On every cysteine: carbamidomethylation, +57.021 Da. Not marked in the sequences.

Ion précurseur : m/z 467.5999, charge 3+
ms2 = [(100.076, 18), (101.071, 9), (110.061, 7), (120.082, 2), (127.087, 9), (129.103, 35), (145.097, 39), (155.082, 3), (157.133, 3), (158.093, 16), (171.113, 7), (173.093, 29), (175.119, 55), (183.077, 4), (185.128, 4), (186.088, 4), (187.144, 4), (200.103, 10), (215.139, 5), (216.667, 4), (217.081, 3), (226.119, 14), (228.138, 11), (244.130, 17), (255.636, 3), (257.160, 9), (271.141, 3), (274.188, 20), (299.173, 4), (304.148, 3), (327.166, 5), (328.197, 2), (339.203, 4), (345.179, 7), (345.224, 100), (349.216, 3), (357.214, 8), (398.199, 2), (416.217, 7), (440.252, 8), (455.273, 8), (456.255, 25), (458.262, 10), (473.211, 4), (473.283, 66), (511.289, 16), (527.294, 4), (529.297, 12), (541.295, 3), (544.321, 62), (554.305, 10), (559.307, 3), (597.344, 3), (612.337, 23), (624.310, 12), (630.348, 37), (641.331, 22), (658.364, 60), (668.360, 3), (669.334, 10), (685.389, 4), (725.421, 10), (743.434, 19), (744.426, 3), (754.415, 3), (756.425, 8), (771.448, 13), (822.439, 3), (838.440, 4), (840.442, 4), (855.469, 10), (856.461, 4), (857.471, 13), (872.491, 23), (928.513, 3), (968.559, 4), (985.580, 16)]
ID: ATDKLTLNAQAVR - 0.99
Formula: C59H105N19O20
Monoisotopic mass: 1399.7783 Da
Intensity explained: 80%
Bonds covered: 10 of 12
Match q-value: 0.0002
Measured neutral mass: 1399.778 Da
Marked peaks: 101.071: imm(Q), 145.097: a(2), 155.082: b(2)-H2O, 158.093: y(1)-NH3, 171.113: int. AV, 173.093: b(2), 175.119: y(1), 186.088: int. NA, 187.144: int. LT-CO, 200.103: int. AQ, 215.139: int. LT, 217.081: int. TD, 244.130: int. DK, 257.160: y(2)-NH3, 271.141: int. AQA, 274.188: y(2), 299.173: int. LNA, 327.166: int. TDK-H2O, 328.197: y(3)-NH3, 345.179: int. TDK, 345.224: y(3), 357.214: int. DKL, 398.199: b(4)-H2O, 416.217: b(4), 455.273: y(4)-H2O, 456.255: y(4)-NH3, 458.262: int. TDKL, 473.283: y(4), 511.289: b(5)-H2O, 527.294: y(5)-NH3, 529.297: b(5), 544.321: y(5), 612.337: b(6)-H2O, 630.348: b(6), 641.331: y(6)-NH3, 658.364: y(6), 725.421: b(7)-H2O, 743.434: b(7), 754.415: y(7)-NH3, 771.448: y(7), 840.442: b(8)-NH3, 855.469: y(8)-NH3, 857.471: b(8), 872.491: y(8), 928.513: b(9), 968.559: y(9)-NH3, 985.580: y(9)

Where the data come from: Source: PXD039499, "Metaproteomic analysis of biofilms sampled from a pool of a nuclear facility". Experimental condition: organism: biofilm bacterial community (Sphingomonas, Caulobacter, Acidovorax); material: biofilm scraped from pool wall; setting: storage pool for radioactive materials in a nuclear facility. The proteins underwent trypsin digestion. What were the spectra measured on? Q Exactive HF.